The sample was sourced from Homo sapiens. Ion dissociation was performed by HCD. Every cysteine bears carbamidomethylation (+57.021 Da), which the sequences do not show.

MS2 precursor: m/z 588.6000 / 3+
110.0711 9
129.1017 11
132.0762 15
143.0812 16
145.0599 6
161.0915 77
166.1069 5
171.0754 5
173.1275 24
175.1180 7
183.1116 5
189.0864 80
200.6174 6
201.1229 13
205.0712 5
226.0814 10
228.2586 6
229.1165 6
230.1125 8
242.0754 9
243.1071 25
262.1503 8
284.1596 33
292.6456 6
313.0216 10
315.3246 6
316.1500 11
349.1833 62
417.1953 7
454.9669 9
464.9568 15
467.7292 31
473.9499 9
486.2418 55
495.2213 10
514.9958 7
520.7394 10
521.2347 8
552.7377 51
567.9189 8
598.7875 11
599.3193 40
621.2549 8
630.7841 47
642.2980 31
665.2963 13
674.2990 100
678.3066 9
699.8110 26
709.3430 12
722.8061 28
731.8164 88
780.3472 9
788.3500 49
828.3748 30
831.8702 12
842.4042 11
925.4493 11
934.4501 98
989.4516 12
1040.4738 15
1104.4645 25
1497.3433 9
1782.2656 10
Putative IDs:
1) TSLDSGVDM[+15.9949]NELHSSR (very strong, 99%)
Molecular formula: C69H114N22O30S | Calculated mass: 1762.7792 Da | Explained intensity: 71% | Bonds covered: 13 of 15 | Protein match: Protein FAM171B (FAM171B, Q6P995)
Matched peaks: 674.2990 is y12++, 731.8164 is y13++, 189.0864 is b2, 161.0915 is a2, 349.1833 is y3, 486.2418 is y4, 552.7377 is y9++, 788.3500 is y14++, 630.7841 is y11++, 599.3193 is y5, 284.1596 is b3-H2O, 642.2980 is b7-H2O, 722.8061 is y13-H2O++, 699.8110 is y13-CH4SO++, 1104.4645 is y9, 173.1275 is int SL-CO, 1040.4738 is y9-CH4SO, 665.2963 is y12-H2O++, 201.1229 is int SL, 831.8702 is y15++, 989.4516 is y8, 842.4042 is y7, 925.4493 is y8-CH4SO, 598.7875 is y11-CH4SO++, 316.1500 is int SLD, 495.2213 is y8++, 520.7394 is y9-CH4SO++, 110.0711 is Imm-H, 262.1503 is y2, 175.1180 is y1, 417.1953 is b4, 229.1165 is int LD, 145.0599 is int SG, 171.0754 is b2-H2O, 183.1116 is int SL-H2O